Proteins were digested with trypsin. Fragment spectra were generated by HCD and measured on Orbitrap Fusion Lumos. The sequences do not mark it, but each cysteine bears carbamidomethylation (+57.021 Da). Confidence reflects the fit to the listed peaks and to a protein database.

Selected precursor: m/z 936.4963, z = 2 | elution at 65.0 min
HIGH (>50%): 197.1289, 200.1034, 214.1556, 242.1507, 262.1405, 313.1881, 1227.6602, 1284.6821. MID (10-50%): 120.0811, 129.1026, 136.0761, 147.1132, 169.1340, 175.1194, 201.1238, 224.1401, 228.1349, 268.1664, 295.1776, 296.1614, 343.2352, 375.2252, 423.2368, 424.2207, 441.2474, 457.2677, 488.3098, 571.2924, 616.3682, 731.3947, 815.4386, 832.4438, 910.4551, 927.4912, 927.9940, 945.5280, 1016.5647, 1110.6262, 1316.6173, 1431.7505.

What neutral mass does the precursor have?
The neutral mass is 1870.978 Da, from (m/z − 1.00728) × 2.

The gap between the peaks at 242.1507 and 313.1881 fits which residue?
Observed 71.0374, residue mass 71.0371, matched to alanine (A).

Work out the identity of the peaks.
147.1132 y1
262.1405 y2
375.2252 y3
488.3098 y4
616.3682 y5
731.3947 y6
832.4438 y7
945.5280 y8
1016.5647 y9
1227.6602 y11
1284.6821 y12
1431.7505 y13
242.1507 b2
313.1881 b3
441.2474 b4
129.1026 y1-H2O
224.1401 b2-H2O
295.1776 b3-H2O
296.1614 b3-NH3
423.2368 b4-H2O
424.2207 b4-NH3
571.2924 b5-NH3
214.1556 a2
927.4912 prec-H2O 2+
927.9940 prec-NH3 2+
200.1034 internal AQ
120.0811 Imm-F

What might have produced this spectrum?
- QLAQFGPNALTDQIIDK | confident, 99%

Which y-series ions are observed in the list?
y1, y2, y3, y4, y5, y6, y7, y8, y9, y11, y12 and y13.

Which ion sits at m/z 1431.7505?
The m/z 1431.7505 peak is y13, meaning the last 13 residues (FGPNALTDQIIDK), charge 1+.

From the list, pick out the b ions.
b2, b3 and b4.

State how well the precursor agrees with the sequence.
The calculated m/z comes out at 936.4967, for an error of -0.4 ppm.